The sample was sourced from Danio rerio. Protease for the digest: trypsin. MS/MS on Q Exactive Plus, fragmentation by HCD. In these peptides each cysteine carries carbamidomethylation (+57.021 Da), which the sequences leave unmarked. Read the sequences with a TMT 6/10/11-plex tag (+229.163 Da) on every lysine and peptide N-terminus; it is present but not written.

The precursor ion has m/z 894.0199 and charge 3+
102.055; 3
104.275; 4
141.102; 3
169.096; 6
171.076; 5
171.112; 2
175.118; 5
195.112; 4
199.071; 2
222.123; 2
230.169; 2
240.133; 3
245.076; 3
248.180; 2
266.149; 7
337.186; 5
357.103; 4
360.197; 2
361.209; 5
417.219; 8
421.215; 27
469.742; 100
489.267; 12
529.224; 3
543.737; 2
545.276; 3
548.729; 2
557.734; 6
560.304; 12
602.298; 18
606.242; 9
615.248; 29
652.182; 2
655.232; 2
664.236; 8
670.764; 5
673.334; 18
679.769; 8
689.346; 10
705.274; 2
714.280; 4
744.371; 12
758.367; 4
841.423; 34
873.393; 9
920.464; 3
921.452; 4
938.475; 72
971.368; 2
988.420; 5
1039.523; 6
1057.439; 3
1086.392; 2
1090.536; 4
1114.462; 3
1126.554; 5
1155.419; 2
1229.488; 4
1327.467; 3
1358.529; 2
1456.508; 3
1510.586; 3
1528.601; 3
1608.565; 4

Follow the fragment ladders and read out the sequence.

A neutral mass of 2679.038 Da follows from the precursor at m/z 894.0199 with charge 3+.

Here is the y series, read from the C-terminus and starting from water plus a proton (19.018):
y1 175.118: +156.100 = R
y ion 360.197: +185.079 = possibly A + N, or G + Q
y ion 417.219: +57.022 = G
y ion 545.276: +128.057 = Q
y ion 602.298: +57.022 = G
y ion 673.334: +71.036 = A
y ion 744.371: +71.037 = A
y ion 841.423: +97.052 = P
y ion 938.475: +97.052 = P
y ion 1039.523: +101.048 = T
y ion 1126.554: +87.031 = S
From the last y ion up to MH+: 1553.49 = a gap of unknown composition

In the b series, reading runs from the N-terminus and begins at a proton (1.007):
b1 361.209: +360.202 = M with the terminal +229.16
b2 489.267: +128.058 = Q
b3 560.304: +71.037 = A
b4 689.346: +129.042 = E
b ion 971.368: +282.022 = a gap of unknown composition
b ion 1086.392: +115.024 = D

Given the precursor mass, the b ion at 1086.392 and the y ion at 1126.554 break bonds that are 468.11 apart: a gap of unknown composition

These singly charged ions give only part of the sequence: MQAE[282.022 Da]D[468.11 Da]STPPAAGQG[185.079 Da]R.

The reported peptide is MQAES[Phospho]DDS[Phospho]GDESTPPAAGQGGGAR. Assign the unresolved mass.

- S[Phospho]D: calculated 282.025, observed 282.022
- S[Phospho]GDE: calculated 468.089, observed 468.11
- GGA: calculated 185.080, observed 185.079
Calculated mass 2679.036 Da; observed 2679.038 Da.

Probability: 99%
Assigned peaks: 102.055 imm. E; 141.102 internal PA-CO; 169.096 internal PA; 175.118 y_1; 195.112 internal PP; 230.169 intact tag; 240.133 internal PAA; 245.076 internal DE; 266.149 internal PPA; 337.186 internal PPAA; 360.197 y_4; 361.209 b_1; 417.219 y_5; 421.215 y_10 2+; 469.742 y_11 2+; 489.267 b_2; 545.276 y_6; 560.304 b_3; 602.298 y_7; 673.334 y_8; 689.346 b_4; 744.371 y_9; 758.367 b_5-H3PO4; 841.423 y_10; 873.393 b_6-H3PO4; 921.452 y_11-NH3; 938.475 y_11; 971.368 b_6; 988.420 b_7-H3PO4; 1039.523 y_12; 1086.392 b_7; 1126.554 y_13; 1155.419 b_8-H3PO4; 1327.467 b_10-H3PO4; 1456.508 b_11-H3PO4